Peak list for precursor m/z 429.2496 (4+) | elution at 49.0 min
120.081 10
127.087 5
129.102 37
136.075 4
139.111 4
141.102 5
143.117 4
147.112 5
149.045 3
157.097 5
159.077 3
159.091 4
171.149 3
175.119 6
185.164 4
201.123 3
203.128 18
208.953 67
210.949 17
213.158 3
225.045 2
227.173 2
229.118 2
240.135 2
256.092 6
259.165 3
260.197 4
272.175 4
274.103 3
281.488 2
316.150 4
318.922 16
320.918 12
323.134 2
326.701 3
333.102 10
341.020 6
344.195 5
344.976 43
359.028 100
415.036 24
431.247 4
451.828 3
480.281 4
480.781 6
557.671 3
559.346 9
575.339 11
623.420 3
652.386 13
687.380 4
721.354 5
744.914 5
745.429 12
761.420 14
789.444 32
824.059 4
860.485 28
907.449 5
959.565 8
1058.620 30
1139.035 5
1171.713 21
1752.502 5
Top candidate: GVASDIIVVAHGH[+57.0215]ILR, probability 70%
Observed mass: 1712.969 Da
Interpreted peaks: 129.10 a2, 789.44 y6, 1058.62 y9, 860.49 y7, 1171.71 y10, 761.42 b15-H2O++, 652.39 y5, 959.57 y8, 256.09 int(ASD-H2O), 175.12 y1, 157.10 b2, 316.15 int(SDI), 480.28 y8++, 274.10 int(ASD), 326.70 y5++

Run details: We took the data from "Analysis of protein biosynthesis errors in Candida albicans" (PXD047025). This sample is of Candida albicans origin. The sample: strain: T0; genotype: wild type; material: cells; medium: YPD; time: exponential phase (OD 1.0-1.5). Proteins were digested with trypsin. The instrument was Q Exactive.